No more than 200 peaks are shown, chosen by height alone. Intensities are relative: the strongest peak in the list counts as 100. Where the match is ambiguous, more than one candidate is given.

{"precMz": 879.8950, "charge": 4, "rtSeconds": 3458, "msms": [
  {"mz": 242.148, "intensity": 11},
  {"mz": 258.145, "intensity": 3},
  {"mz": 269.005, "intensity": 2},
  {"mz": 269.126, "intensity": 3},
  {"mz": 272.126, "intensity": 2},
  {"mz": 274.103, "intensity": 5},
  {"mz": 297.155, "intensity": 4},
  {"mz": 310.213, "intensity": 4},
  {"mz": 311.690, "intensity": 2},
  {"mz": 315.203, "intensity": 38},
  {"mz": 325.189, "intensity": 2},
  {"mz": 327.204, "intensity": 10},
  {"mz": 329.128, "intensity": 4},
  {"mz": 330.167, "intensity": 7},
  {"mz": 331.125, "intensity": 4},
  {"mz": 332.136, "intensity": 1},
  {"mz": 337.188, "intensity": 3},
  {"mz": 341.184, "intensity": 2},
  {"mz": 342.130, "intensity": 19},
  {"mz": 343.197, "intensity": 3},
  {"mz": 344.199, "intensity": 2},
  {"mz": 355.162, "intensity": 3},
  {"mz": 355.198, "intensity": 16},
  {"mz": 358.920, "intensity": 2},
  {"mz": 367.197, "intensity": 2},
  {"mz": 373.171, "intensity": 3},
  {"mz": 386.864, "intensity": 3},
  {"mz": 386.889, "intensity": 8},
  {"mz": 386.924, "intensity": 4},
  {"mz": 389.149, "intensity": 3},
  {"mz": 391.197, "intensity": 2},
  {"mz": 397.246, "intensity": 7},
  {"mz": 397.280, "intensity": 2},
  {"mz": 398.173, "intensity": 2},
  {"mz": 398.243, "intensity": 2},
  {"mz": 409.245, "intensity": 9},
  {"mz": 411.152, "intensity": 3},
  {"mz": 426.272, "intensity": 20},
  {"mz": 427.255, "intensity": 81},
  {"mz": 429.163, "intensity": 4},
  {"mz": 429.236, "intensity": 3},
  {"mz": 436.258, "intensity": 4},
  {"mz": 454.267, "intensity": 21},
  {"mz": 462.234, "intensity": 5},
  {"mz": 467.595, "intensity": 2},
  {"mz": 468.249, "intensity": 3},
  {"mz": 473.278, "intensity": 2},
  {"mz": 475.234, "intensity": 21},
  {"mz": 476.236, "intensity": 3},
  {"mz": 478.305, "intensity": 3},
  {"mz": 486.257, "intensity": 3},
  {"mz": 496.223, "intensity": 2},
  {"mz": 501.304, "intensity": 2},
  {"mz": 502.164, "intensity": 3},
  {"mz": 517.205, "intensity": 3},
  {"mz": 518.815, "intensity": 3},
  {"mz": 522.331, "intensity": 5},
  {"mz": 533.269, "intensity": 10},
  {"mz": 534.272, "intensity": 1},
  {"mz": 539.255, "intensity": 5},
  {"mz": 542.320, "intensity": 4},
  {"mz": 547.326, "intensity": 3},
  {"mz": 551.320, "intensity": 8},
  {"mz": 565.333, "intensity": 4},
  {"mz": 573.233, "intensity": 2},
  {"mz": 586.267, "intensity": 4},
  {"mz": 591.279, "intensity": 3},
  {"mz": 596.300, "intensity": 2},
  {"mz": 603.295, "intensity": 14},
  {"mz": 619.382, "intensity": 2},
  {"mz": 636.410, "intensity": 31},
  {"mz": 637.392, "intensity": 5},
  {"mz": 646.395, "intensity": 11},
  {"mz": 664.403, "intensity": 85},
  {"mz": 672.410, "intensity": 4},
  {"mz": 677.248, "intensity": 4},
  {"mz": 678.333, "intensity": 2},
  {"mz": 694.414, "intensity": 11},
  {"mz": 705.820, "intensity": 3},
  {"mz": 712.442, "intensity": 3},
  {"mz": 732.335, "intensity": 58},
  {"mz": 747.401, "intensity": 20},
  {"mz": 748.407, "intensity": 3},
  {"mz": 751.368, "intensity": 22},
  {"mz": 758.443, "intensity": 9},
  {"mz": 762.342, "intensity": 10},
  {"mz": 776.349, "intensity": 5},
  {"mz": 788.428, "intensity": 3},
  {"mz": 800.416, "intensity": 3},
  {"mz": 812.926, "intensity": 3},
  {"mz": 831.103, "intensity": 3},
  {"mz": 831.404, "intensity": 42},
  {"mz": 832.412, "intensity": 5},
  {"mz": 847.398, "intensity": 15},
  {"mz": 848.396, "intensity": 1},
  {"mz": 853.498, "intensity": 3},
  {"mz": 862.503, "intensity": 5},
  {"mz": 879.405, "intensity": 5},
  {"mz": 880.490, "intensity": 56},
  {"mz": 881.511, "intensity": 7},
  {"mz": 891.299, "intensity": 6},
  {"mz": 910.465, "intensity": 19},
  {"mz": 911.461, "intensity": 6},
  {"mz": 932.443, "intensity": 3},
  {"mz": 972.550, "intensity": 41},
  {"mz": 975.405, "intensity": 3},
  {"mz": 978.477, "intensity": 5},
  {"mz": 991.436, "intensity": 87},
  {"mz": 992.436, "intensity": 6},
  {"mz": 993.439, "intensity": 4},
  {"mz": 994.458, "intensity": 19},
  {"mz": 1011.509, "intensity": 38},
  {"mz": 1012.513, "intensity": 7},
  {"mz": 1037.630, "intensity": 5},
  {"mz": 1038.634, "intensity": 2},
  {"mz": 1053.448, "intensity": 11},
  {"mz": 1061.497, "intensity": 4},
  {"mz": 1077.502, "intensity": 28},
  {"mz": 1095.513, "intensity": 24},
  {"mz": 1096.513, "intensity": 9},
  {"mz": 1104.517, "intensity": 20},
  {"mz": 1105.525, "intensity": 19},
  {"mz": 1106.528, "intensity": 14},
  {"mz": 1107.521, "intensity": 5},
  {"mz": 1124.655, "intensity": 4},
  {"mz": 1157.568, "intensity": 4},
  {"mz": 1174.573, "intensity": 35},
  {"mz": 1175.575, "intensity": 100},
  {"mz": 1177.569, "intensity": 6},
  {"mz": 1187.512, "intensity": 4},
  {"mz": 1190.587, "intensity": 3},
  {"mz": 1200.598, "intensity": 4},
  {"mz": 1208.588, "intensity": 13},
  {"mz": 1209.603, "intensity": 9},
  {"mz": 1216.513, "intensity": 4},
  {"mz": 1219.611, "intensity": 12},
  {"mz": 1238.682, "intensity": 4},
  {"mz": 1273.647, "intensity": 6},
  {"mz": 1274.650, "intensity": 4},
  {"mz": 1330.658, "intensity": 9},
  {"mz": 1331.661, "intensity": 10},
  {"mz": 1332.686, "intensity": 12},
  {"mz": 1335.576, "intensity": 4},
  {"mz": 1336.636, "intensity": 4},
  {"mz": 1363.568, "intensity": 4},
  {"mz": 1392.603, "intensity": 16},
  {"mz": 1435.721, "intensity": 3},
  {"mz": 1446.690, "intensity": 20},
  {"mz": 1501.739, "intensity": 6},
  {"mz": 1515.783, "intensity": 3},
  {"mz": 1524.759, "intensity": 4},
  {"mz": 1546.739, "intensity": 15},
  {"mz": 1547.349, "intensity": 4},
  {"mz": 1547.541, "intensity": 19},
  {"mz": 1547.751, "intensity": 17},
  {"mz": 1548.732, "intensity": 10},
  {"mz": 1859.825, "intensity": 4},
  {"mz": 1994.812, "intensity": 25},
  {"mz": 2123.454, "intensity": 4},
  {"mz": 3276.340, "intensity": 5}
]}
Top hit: GKEFENAAFTIQVSPEDC(cam)TGC(cam)ALC(cam)VEQC(cam)PAK [high, 99%]
Mods: carbamidomethylation on C18, carbamidomethylation on C21, carbamidomethylation on C24 and carbamidomethylation on C28; Molecular formula: C147H230N40O52S4; Theoretical neutral mass: 3515.5466 Da; Error: +1.2 ppm; Matched intensity: 34%; Bond coverage: 20 of 30; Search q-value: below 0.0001; Residues the ladder does not order: G1-F4, N6-A7, P15-D17, C18-T19, C21-A22, P29-K31
Interpreted peaks: 297.155 b3-18, 315.203 y3, 325.189 internal TIQ-18, 329.128 internal C(cam)PA, 342.130 internal PED, 343.197 internal TIQ, 389.149 internal C(cam)VE, 391.197 internal AAFT, 429.163 internal SPED, 462.234 b4, 475.234 y4, 476.236 y4 iso1, 496.223 y8^2, 502.164 internal PEDC(cam), 517.205 internal C(cam)VEQ, 539.255 b10-18^2, 586.267 y5-17, 591.279 b5, 603.295 y5, 732.335 y6, 776.349 b7, 831.404 y7, 832.412 y7 iso1, 847.398 b8, 848.396 b8 iso1, 932.443 b17^2, 991.436 y8, 992.436 y8 iso1, 993.439 y8 iso2, 994.458 b9, 1077.502 b10-18, 1095.513 b10, 1096.513 b10 iso1, 1104.517 y9, 1105.525 y9 iso1, 1106.528 y9 iso2, 1190.587 b11-18, 1208.588 b11, 1335.576 y11, 1336.636 b12, 1392.603 y12, 1435.721 b13, 1994.812 y17

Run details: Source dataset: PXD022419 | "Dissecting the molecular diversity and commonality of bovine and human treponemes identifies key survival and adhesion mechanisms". Sample conditions: organism: Treponema phagedenis; material: cell pellet. Proteins were cut into peptides with trypsin. The measurements were made on Q Exactive.